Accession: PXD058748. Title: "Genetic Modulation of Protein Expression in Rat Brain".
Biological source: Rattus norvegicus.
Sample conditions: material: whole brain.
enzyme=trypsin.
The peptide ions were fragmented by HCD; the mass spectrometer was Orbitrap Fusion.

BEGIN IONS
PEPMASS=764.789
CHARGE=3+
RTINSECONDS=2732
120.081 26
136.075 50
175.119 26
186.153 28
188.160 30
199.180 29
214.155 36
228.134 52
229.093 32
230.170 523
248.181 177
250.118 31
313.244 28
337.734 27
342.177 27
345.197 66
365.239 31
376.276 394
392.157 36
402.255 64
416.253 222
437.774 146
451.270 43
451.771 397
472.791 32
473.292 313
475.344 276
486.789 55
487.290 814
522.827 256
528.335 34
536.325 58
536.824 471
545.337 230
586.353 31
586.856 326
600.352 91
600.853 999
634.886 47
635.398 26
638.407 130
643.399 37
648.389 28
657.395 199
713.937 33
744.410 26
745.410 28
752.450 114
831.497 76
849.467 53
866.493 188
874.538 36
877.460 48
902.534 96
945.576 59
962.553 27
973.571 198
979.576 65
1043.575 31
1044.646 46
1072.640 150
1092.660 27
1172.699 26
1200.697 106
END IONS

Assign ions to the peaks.
y1 +K[+229.1629]: 376.276
y2 +V: 475.344
y3 +Y: 638.407
y4 +N: 752.450
y5 +N: 866.493
y6 +I: 979.576
y7 +L: 1092.660
b1 +[+229.1629]-D: 345.197
b3 +K[+229.1629]E: 831.497
b3(2+): 416.253
b4 +A: 902.534
b4(2+): 451.771
b5 +A: 973.571
b5(2+): 487.290
b6 +V: 1072.640
b6(2+): 536.824
b7 +Q: 1200.697
b7(2+): 600.853
b8(2+) +L: 657.395
b9(2+) +I: 713.937
y5-17: 849.467
y6-17: 962.553
b8-18(2+): 648.389
a4: 874.538
a5: 945.576
a6: 1044.646
a7: 1172.699
internal VQ: 228.134
internal NN: 229.093
internal INN: 342.177
internal NNY: 392.157
imm Y: 136.075
cleaved tag: 230.170

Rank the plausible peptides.
[+229.1629]-DK[+229.1629]EAAVQLINNYVK[+229.1629]
Match probability: 99%

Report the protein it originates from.
Serpin family A member 4 (Serpina4, A0ABK0LIE8), residues 201 to 214.

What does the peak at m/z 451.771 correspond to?
The peak at m/z 451.771 is the ion b4(2+), which here means the first 4 residues (DKEA), charge 2+.

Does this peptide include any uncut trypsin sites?
1, located after K2.

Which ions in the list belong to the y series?
y1, y2, y3, y4, y5, y6 and y7.